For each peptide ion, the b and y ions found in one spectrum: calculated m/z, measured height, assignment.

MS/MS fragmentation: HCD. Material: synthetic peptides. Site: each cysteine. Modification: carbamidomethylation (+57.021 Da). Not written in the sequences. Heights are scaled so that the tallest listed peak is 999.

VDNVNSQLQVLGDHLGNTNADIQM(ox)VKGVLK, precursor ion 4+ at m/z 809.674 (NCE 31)
147.113 290 y1
215.103 454 b2
260.197 215 y2
329.146 999 b3
416.287 222 y4
428.214 184 b4
516.318 209 y9 2+
544.382 195 y5
573.831 70 y10 2+
643.450 77 y6
760.379 61 b14 2+
789.421 107 y22 3+
790.486 108 y7
827.116 128 y23 3+
898.813 79 y25 3+
918.544 123 y8
927.499 321 y17 2+
952.977 87 b18 2+
985.012 111 y18 2+
1013.523 363 y19 2+
1031.628 114 y9
1070.065 270 y20 2+
1097.559 79 b10
1119.599 233 y21 2+
1183.628 118 y22 2+
1240.171 134 y23 2+
1603.847 69 y15

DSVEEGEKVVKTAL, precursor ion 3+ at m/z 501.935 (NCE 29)
132.102 141 y1
203.066 264 b2
203.139 56 y2
302.135 46 b3
304.187 37 y3
315.713 12 y6 2+
379.760 22 y7 2+
431.177 11 b4
432.282 80 y4
444.282 16 y8 2+
472.792 131 y9 2+
531.350 91 y5
537.314 239 y10 2+
601.835 999 y11 2+
651.369 791 y12 2+
686.851 19 b13 2+
694.885 101 y13 2+
758.513 22 y7
944.578 23 y9
1073.620 13 y10

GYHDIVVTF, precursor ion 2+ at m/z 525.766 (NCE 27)
166.086 757 y1
221.092 3 b2
267.134 999 y2
343.169 16 b6 2+
358.151 44 b3
366.202 18 y3
392.703 17 b7 2+
443.227 89 b8 2+
473.178 149 b4
586.262 311 b5
685.330 668 b6
784.399 646 b7
885.446 215 b8

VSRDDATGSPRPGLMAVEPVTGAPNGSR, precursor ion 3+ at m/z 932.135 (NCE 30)
175.119 832 y1
301.156 225 y6 2+
343.209 260 b3
458.236 249 b4
530.268 318 y5
571.781 690 b11 2+
573.263 921 b5
644.300 192 b6
658.327 273 y7
759.374 225 y8
806.399 215 b16 2+
889.401 277 b9
920.455 576 b18 2+
955.496 999 y10
1076.052 227 y22 2+
1084.538 278 y11
1111.571 700 y23 2+
1133.068 365 b23 2+
1183.607 240 y12
1652.842 188 y17

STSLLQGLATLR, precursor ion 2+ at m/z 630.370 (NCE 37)
175.119 242 y1
189.087 181 b2
276.119 119 b3
288.203 74 y2
389.203 80 b4
389.251 92 y3
460.288 189 y4
502.287 40 b5
573.372 99 y5
630.393 999 y6
758.452 979 y7
871.536 719 y8
984.620 145 y9
1071.652 195 y10

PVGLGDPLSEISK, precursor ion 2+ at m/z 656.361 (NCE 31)
147.113 150 y1
197.128 852 b2
234.145 249 y2
254.150 670 b3
347.229 120 y3
367.234 298 b4
387.224 29 y7 2+
424.255 51 b5
476.271 65 y4
529.790 13 y10 2+
539.282 422 b6
558.301 26 y11 2+
563.304 141 y5
607.835 76 y12 2+
636.335 17 b7
676.388 36 y6
749.419 42 b8
773.440 854 y7
836.451 31 b9
888.467 114 y8
945.489 579 y9
965.494 71 b10
1058.573 101 y10
1078.578 35 b11
1115.594 999 y11
1165.610 22 b12
1214.663 170 y12

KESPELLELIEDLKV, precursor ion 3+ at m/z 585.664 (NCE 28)
118.086 178 y1
246.181 280 y2
258.145 13 b2
286.140 20 b5 2+
302.171 12 y5 2+
342.682 105 b6 2+
345.177 61 b3
358.713 161 y6 2+
359.265 150 y3
399.224 226 b7 2+
415.255 126 y7 2+
442.230 10 b4
463.745 350 b8 2+
474.292 216 y4
479.776 39 y8 2+
520.287 226 b9 2+
536.318 51 y9 2+
571.272 323 b5
576.829 85 b10 2+
603.335 731 y5
641.350 25 b11 2+
684.356 999 b6
698.864 88 b12 2+
705.908 16 y12 2+
716.419 689 y6
755.406 19 b13 2+
797.440 424 b7
819.453 9 b14 2+
829.503 419 y7
926.483 697 b8
958.546 335 y8
1039.567 332 b9
1071.630 47 y9
1152.651 28 b10
1396.721 13 b12

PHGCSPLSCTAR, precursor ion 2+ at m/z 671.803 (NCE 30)
175.119 28 y1
235.119 574 b2
292.140 22 b3
452.171 24 b4
539.203 28 b5
623.277 791 y11 2+
804.403 221 y7
891.435 121 y8
1051.466 172 y9
1108.487 999 y10
1245.546 28 y11

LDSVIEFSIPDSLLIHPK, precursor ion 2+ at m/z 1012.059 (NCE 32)
147.113 30 y1
229.118 87 b2
244.166 272 y2
316.150 200 b3
381.224 364 y3
415.219 313 b4
494.309 67 y4
510.298 69 y9 2+
528.303 76 b5
607.393 69 y5
657.345 71 b6
748.411 37 y13 2+
804.414 32 b7
807.509 88 y7
891.446 21 b8
1004.530 42 b9
1019.588 999 y9
1132.672 154 y10
1219.704 231 y11
1366.773 200 y12
1495.816 118 y13

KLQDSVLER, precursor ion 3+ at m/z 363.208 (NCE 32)
175.119 571 y1
185.626 8 b3 2+
209.126 39 y3 2+
242.186 79 b2
286.656 8 b5 2+
304.162 384 y2
370.245 128 b3
417.246 999 y3
485.272 148 b4
516.314 151 y4
572.304 130 b5
603.346 29 y5
671.372 26 b6

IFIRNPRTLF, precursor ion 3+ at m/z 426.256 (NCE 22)
166.086 95 y1
261.160 46 b2
265.676 4 b4 2+
279.170 10 y2
317.190 7 y5 2+
449.275 19 b7 2+
452.262 16 y7 2+
499.798 28 b8 2+
508.804 596 y8 2+
556.340 175 b9 2+
582.338 999 y9 2+
633.372 11 y5
644.388 6 b5
897.542 4 b7

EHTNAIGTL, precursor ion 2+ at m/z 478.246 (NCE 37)
132.102 797 y1
233.150 294 y2
267.109 999 b2
290.171 28 y3
368.156 212 b3
482.199 286 b4
553.237 855 b5
666.321 95 b6
723.342 94 b7

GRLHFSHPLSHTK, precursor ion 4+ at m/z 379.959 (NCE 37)
147.113 393 y1
193.113 94 y3 2+
214.130 610 b2
232.640 179 b4 2+
248.160 353 y2
279.149 55 b7 3+
306.174 108 b5 2+
327.214 160 b3
341.698 66 y6 2+
349.195 97 b9 3+
349.690 124 b6 2+
385.219 232 y3
418.220 262 b7 2+
435.235 135 y11 3+
464.273 999 b4
472.251 306 y4
523.288 47 b9 2+
585.336 361 y5
611.341 294 b5
635.334 53 b11 2+
682.388 197 y6
698.373 524 b6
835.432 197 b7

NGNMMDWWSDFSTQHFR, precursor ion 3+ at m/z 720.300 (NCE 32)
172.072 471 b2
175.119 173 y1
230.127 18 y3 2+
286.115 328 b3
322.187 258 y2
344.680 22 y5 2+
388.196 57 y6 2+
417.155 89 b4
459.246 313 y3
461.730 94 y7 2+
519.244 53 y8 2+
548.196 17 b5
562.760 171 y9 2+
587.305 140 y4
655.799 297 y10 2+
663.223 25 b6
688.353 188 y5
748.839 159 y11 2+
775.385 386 y6
806.352 162 y12 2+
849.302 15 b7
871.873 135 y13 2+
922.453 347 y7
937.393 47 y14 2+
994.414 19 y15 2+
1022.925 19 y16 2+
1037.480 374 y8
1124.512 999 y9
1310.591 364 y10
1496.671 43 y11
1611.698 43 y12